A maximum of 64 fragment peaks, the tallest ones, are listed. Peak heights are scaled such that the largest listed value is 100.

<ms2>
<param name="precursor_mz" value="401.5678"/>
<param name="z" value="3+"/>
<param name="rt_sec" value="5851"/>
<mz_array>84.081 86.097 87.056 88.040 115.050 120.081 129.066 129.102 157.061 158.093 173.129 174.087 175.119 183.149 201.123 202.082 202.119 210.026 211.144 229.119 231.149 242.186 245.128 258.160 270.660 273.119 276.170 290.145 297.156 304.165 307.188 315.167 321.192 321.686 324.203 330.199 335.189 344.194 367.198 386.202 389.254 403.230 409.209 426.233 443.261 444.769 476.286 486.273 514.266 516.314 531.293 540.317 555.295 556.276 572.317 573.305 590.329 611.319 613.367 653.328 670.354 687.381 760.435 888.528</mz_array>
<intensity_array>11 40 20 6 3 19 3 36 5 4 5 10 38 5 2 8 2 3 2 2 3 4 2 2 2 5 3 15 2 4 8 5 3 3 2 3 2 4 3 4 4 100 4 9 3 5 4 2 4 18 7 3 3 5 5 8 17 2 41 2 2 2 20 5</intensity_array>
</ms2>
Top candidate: NSIKFPILDR
Match probability: 99%
Elemental formula: C55H91N15O15
Calculated monoisotopic mass: 1201.6819 Da
Error: -0.3 ppm
Bonds covered: 8 of 9
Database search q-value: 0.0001
Source protein: NAD(P)H-quinone oxidoreductase subunit K, chloroplastic (ndhK, P56756)
Order not shown by the fragments: N1-S2
Assigned peaks: 175.119 y1; 290.145 y2; 403.230 y3; 202.119 y3²⁺; 516.314 y4; 613.367 y5; 307.188 y5²⁺; 760.435 y6; 888.528 y7; 444.769 y7²⁺; 202.082 b2; 315.167 b3; 443.261 b4; 590.329 b5; 687.381 b6; 344.194 b6²⁺; 158.093 y1-NH3; 273.119 y2-NH3; 386.202 y3-NH3; 297.156 b3-H2O; 426.233 b4-NH3; 572.317 b5-H2O; 573.305 b5-NH3; 670.354 b6-NH3; 335.189 b6-H2O²⁺; 87.056 a1; 174.087 a2; 173.129 internal-SI-CO; 183.149 internal-PI-CO; 201.123 internal-SI; 211.144 internal-PI; 229.119 internal-LD; 242.186 internal-IK; 245.128 internal-FP; 276.170 internal-KF; 389.254 internal-IKF; 476.286 internal-SIKF; 84.081 K-NH3 immonium; 86.097 L/I immonium; 88.040 D immonium; 120.081 F immonium

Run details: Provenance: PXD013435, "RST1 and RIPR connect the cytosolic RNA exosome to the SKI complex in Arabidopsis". The sample was taken from Arabidopsis thaliana. Cleaved with trypsin. Data acquired on Q Exactive.